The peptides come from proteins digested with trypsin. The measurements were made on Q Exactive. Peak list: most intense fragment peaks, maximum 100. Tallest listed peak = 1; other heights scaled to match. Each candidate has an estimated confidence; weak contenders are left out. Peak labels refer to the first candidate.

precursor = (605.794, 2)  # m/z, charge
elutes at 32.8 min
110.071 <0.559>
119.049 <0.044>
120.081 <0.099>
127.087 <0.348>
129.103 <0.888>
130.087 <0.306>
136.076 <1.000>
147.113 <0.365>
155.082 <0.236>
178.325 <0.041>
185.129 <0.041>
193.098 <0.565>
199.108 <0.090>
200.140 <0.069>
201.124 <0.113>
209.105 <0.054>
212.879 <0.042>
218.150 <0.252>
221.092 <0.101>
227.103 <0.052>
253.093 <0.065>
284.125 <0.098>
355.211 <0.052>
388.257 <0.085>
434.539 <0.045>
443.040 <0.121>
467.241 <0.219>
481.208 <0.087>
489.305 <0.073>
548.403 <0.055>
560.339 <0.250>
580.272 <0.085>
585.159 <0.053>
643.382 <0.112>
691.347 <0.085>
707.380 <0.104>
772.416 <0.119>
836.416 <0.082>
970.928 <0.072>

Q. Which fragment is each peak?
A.
  147.11 y1
  218.15 y2
  388.26 y4
  489.31 y5
  560.34 y6
  707.38 y7
  836.42 y8
  467.24 y9++
  221.09 b2
  129.10 y1-H2O
  130.09 y1-NH3
  200.14 y2-H2O
  201.12 y2-NH3
  643.38 y7-CH4SO
  772.42 y8-CH4SO
  193.10 a2
  127.09 internal GP-CO
  155.08 internal GP
  185.13 internal LA
  199.11 internal PE-CO
  227.10 internal PE
  284.13 internal GPE
  136.08 immonium Y

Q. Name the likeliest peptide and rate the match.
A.
- GYGPEM(ox)ATGLAK - 0.99

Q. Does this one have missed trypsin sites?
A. No missed cleavages.

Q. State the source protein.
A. Glutaconyl-CoA decarboxylase subunit alpha (gcdA, A0A0B7GRN8, Treponema phagedenis), residues 341 to 352.

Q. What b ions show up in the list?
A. b2.

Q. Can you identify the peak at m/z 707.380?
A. m/z 707.380 is assigned as y7, that is, the last 7 residues (MATGLAK), charge 1+.